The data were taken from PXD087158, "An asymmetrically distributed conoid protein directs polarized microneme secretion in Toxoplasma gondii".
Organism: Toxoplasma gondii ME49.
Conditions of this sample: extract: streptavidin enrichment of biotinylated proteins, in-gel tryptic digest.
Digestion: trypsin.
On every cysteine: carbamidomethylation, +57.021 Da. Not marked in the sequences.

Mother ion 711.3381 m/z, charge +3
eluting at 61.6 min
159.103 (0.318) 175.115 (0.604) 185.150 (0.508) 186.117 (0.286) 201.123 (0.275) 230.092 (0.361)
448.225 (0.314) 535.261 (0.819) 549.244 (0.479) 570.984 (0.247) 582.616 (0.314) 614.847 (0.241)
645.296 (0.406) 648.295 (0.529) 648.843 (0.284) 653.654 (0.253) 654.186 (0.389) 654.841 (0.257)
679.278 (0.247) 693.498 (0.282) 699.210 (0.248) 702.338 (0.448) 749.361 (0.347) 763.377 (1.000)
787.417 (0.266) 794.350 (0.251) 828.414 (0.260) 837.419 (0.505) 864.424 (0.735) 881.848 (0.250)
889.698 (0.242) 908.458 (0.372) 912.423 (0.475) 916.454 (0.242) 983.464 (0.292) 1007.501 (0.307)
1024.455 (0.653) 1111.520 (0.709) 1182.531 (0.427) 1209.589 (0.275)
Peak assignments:
535.261,y4
763.377,y6 +DL
864.424,y7 +T
1024.455,y8 +C
1182.531,y10 +GT
787.417,b6
1007.501,b8 +YG
ID: LKVEMWYGTCTDLSCIR (firm)
PTMs: only the fixed ones | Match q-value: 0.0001 | From protein: Ribosomal protein RPL9 (RPL9, A0A125YRM2) | Position in protein: 54-70 | Observed mass: 2130.992 Da